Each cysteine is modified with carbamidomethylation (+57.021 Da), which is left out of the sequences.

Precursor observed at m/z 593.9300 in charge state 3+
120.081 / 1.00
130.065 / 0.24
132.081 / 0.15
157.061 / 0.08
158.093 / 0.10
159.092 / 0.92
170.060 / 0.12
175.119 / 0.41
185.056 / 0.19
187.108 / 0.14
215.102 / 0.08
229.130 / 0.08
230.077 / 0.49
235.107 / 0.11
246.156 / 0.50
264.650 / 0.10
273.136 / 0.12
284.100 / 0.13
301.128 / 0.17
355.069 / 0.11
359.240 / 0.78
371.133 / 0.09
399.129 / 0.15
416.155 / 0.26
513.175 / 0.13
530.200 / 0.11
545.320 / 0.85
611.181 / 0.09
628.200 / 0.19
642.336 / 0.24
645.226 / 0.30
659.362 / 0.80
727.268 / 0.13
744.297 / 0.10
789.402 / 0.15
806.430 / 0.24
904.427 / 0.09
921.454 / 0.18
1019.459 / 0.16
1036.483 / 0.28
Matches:
- NN[Deamidated]WNDVDDFNWLAR 70%
- N[Deamidated]NWNDVDDFNWLAR 25%
From protein: Tubulin-specific chaperone C (TBCC, Q15814) | Residues: 313-326 | Organism: Homo sapiens | Neutral mass: 1778.768 Da
Explained peaks (first sequence): 120.081 [immonium F], 158.093 [y1-NH3], 159.092 [immonium W], 175.119 [y1], 187.108 [int. DV-CO], 215.102 [int. DV], 229.130 [y2-NH3], 230.077 [b2], 246.156 [y2], 264.650 [y4-NH3++], 273.136 [int. WN-CO], 301.128 [int. WN], 359.240 [y3], 399.129 [b3-NH3], 416.155 [b3], 513.175 [b4-NH3], 530.200 [b4], 545.320 [y4], 628.200 [b5-NH3], 642.336 [y5-NH3], 645.226 [b5], 659.362 [y5], 727.268 [b6-NH3], 744.297 [b6], 789.402 [y6-NH3], 806.430 [y6], 904.427 [y7-NH3], 921.454 [y7], 1019.459 [y8-NH3], 1036.483 [y8]

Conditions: Material from Homo sapiens was analysed. The digest was prepared with trypsin. Method used for fragmentation: HCD.